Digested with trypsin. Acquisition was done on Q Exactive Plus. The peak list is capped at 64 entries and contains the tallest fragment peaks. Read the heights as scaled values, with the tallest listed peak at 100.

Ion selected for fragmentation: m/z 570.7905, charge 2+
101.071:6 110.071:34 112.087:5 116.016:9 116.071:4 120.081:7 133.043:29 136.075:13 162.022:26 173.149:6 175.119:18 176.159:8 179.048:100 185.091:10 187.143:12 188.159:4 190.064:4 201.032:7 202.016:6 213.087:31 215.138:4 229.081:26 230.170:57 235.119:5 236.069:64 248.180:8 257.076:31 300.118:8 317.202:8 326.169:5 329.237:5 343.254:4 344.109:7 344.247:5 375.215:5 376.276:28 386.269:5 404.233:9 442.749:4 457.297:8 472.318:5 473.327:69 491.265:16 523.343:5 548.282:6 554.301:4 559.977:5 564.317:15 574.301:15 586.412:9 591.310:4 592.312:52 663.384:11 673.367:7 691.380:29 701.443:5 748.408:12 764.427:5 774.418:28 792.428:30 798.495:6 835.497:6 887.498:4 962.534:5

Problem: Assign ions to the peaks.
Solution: 179.048 [y1] | 236.069 [y2] | 230.170 [intact tag] | 592.312 [b4] | 792.428 [b6] | 691.380 [b5] | 133.043 [C(cam) immonium] | 774.418 [b6-H2O] | 491.265 [b3] | 574.301 [b4-H2O] | 564.317 [a4] | 663.384 [a5] | 404.233 [b2] | 317.202 [b1] | 673.367 [b5-H2O] | 962.534 [b8] | 887.498 [b7-H2O]

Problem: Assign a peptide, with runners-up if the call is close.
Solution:
1. (tmt)-SSSTVTLGC(cam) | very strong

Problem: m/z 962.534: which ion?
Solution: Ion: b8. m/z: 962.534. Corresponds to the first 8 residues (SSSTVTLG), charge 1+.

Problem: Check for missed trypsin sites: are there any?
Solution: Zero missed sites.

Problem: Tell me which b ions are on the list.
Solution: b1, b2, b3, b4, b5, b6 and b8.

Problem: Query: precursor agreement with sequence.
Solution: The m/z calculates to 570.7920, so the error is -2.7 ppm.